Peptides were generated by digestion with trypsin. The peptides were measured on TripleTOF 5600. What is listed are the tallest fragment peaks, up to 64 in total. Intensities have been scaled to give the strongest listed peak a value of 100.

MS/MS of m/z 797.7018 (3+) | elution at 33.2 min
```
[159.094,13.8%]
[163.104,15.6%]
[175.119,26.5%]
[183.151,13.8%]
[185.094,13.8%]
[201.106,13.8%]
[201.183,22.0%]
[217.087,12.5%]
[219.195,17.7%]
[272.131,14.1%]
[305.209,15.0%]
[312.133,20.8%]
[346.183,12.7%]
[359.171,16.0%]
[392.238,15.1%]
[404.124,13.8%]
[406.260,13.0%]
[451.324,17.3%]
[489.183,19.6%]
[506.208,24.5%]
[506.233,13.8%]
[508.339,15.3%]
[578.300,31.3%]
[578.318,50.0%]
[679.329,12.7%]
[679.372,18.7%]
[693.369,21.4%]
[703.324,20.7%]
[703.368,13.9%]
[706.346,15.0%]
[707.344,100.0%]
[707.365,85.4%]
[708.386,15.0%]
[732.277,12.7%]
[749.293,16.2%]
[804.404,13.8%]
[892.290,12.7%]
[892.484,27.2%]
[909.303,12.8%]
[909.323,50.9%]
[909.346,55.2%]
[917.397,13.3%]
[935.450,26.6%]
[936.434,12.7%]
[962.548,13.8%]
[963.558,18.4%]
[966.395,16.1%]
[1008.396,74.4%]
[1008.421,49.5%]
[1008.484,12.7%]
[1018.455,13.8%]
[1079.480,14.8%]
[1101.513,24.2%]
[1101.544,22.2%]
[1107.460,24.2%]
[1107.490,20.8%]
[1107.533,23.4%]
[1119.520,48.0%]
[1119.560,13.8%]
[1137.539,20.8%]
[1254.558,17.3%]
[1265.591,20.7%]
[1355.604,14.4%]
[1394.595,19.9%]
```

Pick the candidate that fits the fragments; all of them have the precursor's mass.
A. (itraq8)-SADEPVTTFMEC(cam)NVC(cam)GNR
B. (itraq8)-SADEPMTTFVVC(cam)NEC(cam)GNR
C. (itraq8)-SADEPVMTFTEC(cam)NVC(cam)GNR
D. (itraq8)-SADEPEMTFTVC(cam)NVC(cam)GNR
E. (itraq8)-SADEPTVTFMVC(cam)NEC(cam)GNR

B. Count of matched b and y ions: 8 for A, 15 for B, 8 for C, 8 for D and 10 for E.

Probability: 0.99
Assigned peaks: y1 at 175.119, y2-NH3 at 272.131, y3 at 346.183, int. VVC(cam) at 359.171, b1 at 392.238, int. C(cam)NE at 404.124, y4-NH3 at 489.183, y4 at 506.208, b3 at 578.300, b4 at 707.344, y6-NH3 at 732.277, y6 at 749.293, b5 at 804.404, y7-NH3 at 892.290, y7 at 909.323, b6 at 935.450, y8 at 1008.396, y9 at 1107.460, b8-H2O at 1119.520, b8 at 1137.539, y10 at 1254.558, y11 at 1355.604